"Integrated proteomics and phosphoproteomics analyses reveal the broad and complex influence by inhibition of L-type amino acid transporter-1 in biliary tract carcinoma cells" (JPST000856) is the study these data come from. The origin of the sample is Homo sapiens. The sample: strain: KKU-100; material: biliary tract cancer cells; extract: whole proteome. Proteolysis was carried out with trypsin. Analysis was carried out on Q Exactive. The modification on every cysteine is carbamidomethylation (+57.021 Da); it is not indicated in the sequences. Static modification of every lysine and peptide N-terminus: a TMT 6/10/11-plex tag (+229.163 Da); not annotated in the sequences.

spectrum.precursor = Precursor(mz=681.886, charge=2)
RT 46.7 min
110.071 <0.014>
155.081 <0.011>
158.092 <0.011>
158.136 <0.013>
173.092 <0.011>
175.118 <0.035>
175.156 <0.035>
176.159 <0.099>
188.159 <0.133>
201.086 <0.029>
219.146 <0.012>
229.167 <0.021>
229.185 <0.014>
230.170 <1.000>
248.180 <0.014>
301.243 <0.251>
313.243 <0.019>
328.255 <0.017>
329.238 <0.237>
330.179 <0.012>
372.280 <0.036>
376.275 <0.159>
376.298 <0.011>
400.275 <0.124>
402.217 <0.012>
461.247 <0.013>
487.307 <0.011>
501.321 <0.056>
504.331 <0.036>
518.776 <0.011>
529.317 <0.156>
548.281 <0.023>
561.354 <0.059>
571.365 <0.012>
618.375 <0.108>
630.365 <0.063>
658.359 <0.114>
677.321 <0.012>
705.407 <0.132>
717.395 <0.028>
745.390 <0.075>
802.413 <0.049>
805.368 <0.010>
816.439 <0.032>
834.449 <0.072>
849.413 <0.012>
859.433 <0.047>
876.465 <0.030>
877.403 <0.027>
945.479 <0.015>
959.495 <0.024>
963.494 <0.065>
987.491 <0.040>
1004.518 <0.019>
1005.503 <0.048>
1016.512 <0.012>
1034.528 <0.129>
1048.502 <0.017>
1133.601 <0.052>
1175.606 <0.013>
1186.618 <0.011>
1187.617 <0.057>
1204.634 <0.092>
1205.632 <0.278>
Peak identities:
mz,ion
376.275,y1 +K
504.331,y2 +Q
561.354,y3 +G
618.375,y4 +G
705.407,y5 +S
834.449,y6 +E
963.494,y7 +E
1034.528,y8 +A
329.238,b1 +V
400.275,b2 +A
529.317,b3 +E
658.359,b4 +E
745.390,b5 +S
802.413,b6 +G
859.433,b7 +G
987.491,b8 +Q
487.307,y2-NH3
816.439,y6-H2O
945.479,y7-H2O
1016.512,y8-H2O
301.243,a1
372.280,a2
501.321,a3
630.365,a4
717.395,a5
959.495,a8
173.092,internal AE-CO
201.086,internal AE
230.170,intact tag
Proposed sequence: VAEESGGQK (prob. 0.99)
PTMs: only the fixed ones; Chemical formula: C52[13C]8H101N13[15N]2O20; Calculated monoisotopic mass: 1361.7556 Da; Bonds covered: 8 of 8; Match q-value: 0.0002; From protein: Proliferation marker protein Ki-67 (MKI67, P46013); Protein positions: 3169-3177; Organism: Homo sapiens